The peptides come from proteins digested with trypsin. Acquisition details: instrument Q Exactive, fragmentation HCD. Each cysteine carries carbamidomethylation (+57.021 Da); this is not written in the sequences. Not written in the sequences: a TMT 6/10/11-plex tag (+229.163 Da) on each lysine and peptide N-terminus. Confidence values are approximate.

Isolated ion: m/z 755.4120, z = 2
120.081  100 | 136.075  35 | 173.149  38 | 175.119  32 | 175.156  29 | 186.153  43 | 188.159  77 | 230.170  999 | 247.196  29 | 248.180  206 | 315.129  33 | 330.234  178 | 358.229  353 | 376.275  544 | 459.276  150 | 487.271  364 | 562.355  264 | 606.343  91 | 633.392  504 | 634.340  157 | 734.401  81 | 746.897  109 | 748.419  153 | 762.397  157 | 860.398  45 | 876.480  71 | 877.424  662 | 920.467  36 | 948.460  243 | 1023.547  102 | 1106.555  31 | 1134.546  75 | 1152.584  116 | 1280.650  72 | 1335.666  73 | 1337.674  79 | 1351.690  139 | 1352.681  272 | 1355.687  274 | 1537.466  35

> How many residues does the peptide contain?
The peptide is 8 residues long.

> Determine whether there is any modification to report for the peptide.
Modifications to report: none.

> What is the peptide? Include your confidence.
QEFQDAWK - almost certain

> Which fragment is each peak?
- immonium F, 120.08
- cleaved tag, 230.17
- QDA internal, 315.13
- a1, 330.23
- b1, 358.23
- y1, 376.28
- a2, 459.28
- b2, 487.27
- y2, 562.36
- a3, 606.34
- y3, 633.39
- b3, 634.34
- a4, 734.40
- precursor-NH3^2, 746.90
- y4, 748.42
- b4, 762.40
- b5-NH3, 860.40
- y5, 876.48
- b5, 877.42
- a6, 920.47
- b6, 948.46
- y6, 1023.55
- b7, 1134.55
- y7, 1152.58